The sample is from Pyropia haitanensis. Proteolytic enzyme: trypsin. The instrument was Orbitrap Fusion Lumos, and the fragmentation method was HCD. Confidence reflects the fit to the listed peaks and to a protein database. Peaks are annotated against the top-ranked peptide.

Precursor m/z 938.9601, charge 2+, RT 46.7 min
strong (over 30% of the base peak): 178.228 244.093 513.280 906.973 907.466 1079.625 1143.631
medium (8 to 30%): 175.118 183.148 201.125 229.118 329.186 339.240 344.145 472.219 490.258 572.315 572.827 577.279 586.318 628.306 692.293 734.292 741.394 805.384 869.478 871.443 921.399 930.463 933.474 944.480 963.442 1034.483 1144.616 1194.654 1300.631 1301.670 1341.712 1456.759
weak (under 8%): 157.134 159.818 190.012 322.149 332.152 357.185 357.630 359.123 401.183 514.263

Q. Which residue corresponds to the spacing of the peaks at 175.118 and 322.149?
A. The two peaks differ by 147.031; this matches methionine (M) with oxidation, residue mass 147.035.

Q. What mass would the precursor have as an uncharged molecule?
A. 1875.906 Da. Working: subtract the proton mass 1.00728 from the m/z, then multiply by 2.

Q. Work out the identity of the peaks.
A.
* 1143.631 = y10+
* 513.280 = y5-CH4SO+
* 244.093 = b3+
* 577.279 = y5+
* 1300.631 = b12+
* 805.384 = y7+
* 628.306 = y6-CH4SO+
* 869.478 = y8-CH4SO+
* 572.315 = y10++
* 344.145 = internal DLD
* 175.118 = y1+
* 933.474 = y8+
* 1341.712 = y12-CH4SO+
* 734.292 = b7+
* 930.463 = prec-NH3++
* 339.240 = internal PLK
* 692.293 = y6+
* 322.149 = y2+

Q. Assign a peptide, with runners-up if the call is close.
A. AGDLDFDPLKLDSPAM[Oxidation]R 99%

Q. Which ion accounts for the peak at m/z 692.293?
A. m/z 692.293 represents y6+, namely the last 6 residues (DSPAMR), charge 1+.

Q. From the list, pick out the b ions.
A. b3, b7 and b12.

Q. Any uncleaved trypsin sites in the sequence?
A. Missed sites: 1, after K10.